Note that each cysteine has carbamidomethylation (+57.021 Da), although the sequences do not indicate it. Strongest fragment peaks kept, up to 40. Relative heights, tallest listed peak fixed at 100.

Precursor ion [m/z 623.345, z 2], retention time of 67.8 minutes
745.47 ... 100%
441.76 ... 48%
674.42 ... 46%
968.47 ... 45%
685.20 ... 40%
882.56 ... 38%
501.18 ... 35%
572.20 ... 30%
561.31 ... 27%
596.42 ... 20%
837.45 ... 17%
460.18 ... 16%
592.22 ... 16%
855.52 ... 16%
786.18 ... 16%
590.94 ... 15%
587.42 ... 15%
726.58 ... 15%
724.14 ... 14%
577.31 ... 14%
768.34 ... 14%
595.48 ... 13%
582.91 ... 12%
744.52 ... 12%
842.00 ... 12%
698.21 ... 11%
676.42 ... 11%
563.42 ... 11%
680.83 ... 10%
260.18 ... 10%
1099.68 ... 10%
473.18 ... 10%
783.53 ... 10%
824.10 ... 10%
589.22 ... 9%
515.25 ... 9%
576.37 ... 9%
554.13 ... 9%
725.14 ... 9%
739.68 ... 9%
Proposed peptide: MQLKATEPSLK
Probability: 0.85
Runners-up: other (confidence 0.15)
Mods: none | Molecular formula: C54H96N14O17S | Share of listed intensity explained: 38% | Bond coverage: 3 of 10 | Precursor neutral mass: 1244.675 Da | Stretches of unproven order: M1-K4, T6-L10
Explained peaks:
- y2 or b2, 260.18
- a4, 473.18
- b4, 501.18
- b5, 572.20
- y6, 674.42
- y7, 745.47
- y8-H2O, 855.52
- b9-H2O, 968.47
- b10, 1099.68

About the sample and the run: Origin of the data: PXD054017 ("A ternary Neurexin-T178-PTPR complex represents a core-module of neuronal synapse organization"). The study covers Mus musculus and Rattus norvegicus. Brain or neuron membrane fractions solubilized in CL-91, affinity-purified, run briefly on SDS-PAGE, lanes cut in two sections, in-gel trypsin digest; nanoLC C18, acetic acid/acetonitrile gradient, Orbitrap Elite (CID top10) or Q Exactive HF-X (HCD top25), positive mode. Sample conditions: material: brain membrane fraction; treatment: affinity purification with anti-TAFA2; method: Orbitrap Elite, CID top10. Proteins were cut into peptides with trypsin. Fragmentation method: CID. Low-resolution MS/MS; allow 0.5 m/z on fragment masses.